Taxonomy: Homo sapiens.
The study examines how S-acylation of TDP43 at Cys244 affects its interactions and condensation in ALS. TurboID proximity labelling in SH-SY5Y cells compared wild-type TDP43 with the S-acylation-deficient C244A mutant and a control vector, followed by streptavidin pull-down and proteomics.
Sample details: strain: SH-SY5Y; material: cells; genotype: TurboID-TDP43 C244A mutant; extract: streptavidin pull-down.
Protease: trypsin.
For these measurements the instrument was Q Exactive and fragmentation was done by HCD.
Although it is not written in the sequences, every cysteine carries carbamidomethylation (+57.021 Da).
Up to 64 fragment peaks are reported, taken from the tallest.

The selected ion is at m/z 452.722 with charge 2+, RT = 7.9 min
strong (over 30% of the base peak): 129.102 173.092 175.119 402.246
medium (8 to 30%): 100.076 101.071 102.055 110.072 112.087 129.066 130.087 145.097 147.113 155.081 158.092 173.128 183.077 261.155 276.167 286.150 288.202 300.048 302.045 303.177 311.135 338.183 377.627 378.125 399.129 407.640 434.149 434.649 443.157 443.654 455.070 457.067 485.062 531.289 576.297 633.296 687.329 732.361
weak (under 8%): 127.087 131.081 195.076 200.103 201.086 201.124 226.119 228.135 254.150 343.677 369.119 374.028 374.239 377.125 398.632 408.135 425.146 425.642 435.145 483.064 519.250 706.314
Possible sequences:
1) EAQSDLNK | 99%
Molecular formula: C36H61N11O16 | Share of listed intensity explained: 23% | Bond coverage: 5 of 7 | Protein: E3 ubiquitin-protein ligase BRE1A (RNF20, Q5VTR2) | Position in protein: 503-510 | Organism: Homo sapiens | Neutral mass: 903.429 Da | Stretches of unproven order: E1-A2, S4-D5
Matched peaks: Q immonium at 101.07; a1+ at 102.06; y1-H2O+ at 129.10; y1-NH3+ at 130.09; y1+ at 147.11; a2+ at 173.09; b2-H2O+ at 183.08; b2+ at 201.09; y2+ at 261.16; b3-H2O+ at 311.14; y6-H2O++ at 343.68; y3+ at 374.24; y5+ at 576.30; y6-NH3+ at 687.33